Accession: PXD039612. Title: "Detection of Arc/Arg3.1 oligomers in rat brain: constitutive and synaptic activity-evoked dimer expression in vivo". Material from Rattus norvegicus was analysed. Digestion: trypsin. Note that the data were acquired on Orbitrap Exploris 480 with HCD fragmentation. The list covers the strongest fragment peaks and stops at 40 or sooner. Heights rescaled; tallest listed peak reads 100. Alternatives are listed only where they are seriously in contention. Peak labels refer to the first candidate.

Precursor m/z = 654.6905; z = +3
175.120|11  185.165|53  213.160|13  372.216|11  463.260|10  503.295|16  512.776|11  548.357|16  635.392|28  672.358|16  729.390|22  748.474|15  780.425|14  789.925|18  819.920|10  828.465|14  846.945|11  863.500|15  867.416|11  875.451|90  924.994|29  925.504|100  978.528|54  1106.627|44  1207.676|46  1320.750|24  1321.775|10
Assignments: y15++ 875.451, y8 978.528, a2 185.165, y10 1207.676, y9 1106.627, y16++ 924.994, y5 635.392, y11 1320.750, y4 548.357, y6 748.474, y7 863.500, y13-H2O++ 780.425, b2 213.160, y1 175.120, y14++ 846.945
Putative peptide: IVGDEQLTKDDISIFLR
Match confidence: 99%
Runners-up: -
Mods: none | Chemical formula: C87H144N22O29 | Error: +1.4 ppm | Cleavages seen: 12 of 16 | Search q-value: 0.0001 | Protein: Ataxin-10 (Atxn10, Q9ER24) | Residues: 254-270